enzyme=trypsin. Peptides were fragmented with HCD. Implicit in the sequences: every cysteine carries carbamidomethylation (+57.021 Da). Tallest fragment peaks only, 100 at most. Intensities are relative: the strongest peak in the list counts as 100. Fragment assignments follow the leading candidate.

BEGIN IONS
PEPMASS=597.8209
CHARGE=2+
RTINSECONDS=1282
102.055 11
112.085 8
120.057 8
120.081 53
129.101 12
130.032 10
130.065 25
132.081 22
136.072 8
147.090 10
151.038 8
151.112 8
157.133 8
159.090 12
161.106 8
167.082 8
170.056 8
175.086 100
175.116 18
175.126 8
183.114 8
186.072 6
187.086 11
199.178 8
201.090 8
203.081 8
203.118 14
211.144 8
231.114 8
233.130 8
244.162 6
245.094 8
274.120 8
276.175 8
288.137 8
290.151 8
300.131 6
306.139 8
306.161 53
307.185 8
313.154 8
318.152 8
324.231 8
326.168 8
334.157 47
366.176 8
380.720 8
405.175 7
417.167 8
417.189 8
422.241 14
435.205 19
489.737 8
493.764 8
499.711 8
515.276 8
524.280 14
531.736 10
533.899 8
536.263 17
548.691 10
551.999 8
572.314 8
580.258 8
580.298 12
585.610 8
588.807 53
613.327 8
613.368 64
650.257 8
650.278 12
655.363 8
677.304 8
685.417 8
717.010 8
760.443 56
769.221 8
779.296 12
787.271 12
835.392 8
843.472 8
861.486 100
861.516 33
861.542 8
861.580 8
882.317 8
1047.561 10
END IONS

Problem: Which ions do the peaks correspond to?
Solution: 102.055 (imm. E) | 120.081 (imm. F) | 159.090 (imm. W) | 175.116 (y1) | 288.137 (WT internal) | 306.161 (a2) | 307.185 (y5²⁺) | 326.168 (PEV internal) | 334.157 (b2) | 380.720 (y6²⁺) | 417.189 (b3-H2O) | 422.241 (y7-H2O²⁺) | 435.205 (b3) | 515.276 (y8-H2O²⁺) | 524.280 (y8²⁺) | 588.807 (prec-H2O²⁺) | 613.368 (y5) | 760.443 (y6) | 843.472 (y7-H2O) | 861.486 (y7) | 1047.561 (y8)

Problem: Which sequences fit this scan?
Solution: FWTFPEVLR, probability 95%

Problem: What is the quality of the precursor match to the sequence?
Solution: Taking 597.8189 as the calculated m/z, the error equals +3.3 ppm.